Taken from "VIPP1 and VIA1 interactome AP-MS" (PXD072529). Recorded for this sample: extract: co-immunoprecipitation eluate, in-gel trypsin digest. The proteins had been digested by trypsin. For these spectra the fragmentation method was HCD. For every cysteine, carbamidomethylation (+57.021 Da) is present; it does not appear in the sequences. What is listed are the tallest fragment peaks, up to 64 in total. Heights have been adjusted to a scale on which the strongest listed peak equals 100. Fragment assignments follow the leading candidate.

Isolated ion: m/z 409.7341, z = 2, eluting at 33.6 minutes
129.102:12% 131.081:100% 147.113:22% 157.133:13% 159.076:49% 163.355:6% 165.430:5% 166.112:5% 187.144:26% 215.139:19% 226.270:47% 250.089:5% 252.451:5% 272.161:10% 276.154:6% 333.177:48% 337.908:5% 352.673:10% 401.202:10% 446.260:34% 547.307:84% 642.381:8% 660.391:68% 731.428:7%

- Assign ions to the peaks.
  y1 +K = 147.113; y2 +E = 276.154; y3 +G = 333.177; y4 +I = 446.260; y5 +T = 547.307; y6 +I = 660.391; y7 +A = 731.428; b2 +SA = 159.076; b3 +I = 272.161; y1-18 = 129.102; y6-18 = 642.381; a2 = 131.081; int. IT-28 = 187.144; int. IT = 215.139; int. TIGE = 401.202

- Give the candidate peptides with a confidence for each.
  SAITIGEK (very high)